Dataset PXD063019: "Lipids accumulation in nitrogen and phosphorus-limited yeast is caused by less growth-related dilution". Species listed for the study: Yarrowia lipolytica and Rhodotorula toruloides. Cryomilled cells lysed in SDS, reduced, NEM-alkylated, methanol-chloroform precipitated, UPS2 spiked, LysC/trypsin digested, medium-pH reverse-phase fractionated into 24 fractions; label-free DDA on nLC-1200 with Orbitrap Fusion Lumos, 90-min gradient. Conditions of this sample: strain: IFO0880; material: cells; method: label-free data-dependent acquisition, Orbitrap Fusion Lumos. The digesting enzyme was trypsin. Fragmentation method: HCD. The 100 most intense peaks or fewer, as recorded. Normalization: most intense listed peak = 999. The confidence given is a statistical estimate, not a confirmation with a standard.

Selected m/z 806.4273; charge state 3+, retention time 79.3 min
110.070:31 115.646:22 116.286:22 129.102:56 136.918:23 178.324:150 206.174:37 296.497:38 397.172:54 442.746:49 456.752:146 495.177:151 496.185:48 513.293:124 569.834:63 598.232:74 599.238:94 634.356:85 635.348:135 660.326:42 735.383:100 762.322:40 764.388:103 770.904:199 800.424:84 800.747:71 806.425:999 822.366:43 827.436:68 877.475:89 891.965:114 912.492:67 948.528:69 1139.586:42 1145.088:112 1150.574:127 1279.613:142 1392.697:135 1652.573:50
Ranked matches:
* KPSLTTFHILESDALEPYLSR | 0.90
PTMs: none; Molecular formula: C110H173N27O34; Theoretical neutral mass: 2416.2638 Da; Precursor mass error: -1.6 ppm; Share of listed intensity explained: 73%; Cleavages seen: 9 of 20; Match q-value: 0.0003; Source protein: BY PROTMAP: gi|472586140|gb|EMS23668.1| 20S proteasome subunit alpha 6 [Rhodosporidium toruloides NP11] gi|647397774|emb|CDR41021.1| RHTO0S05e10924g1_1 [Rhodosporidium toruloides] (FGENESH: predicted gene_12.313, A0A0K3CNP1); Neutral mass: 2416.260 Da; Order taken from the database: P2-H8, S12-D13, P17-R21
Labelled peaks:
635.348  y5
764.388  y6 +E
877.475  y7 +L
1150.574  y10 +SDA
1279.613  y11 +E
1392.697  y12 +L
1145.088  y20++
912.492  b8
456.752  b8++
513.293  b9++ +I
569.834  b10++ +L
634.356  b11++ +E
735.383  b13++ +SD
770.904  b14++ +A
827.436  b15++ +L
891.965  b16++ +E
800.424  parent-H2O+++
800.747  parent-NH3+++
806.425  parent+++
110.070  imm(H)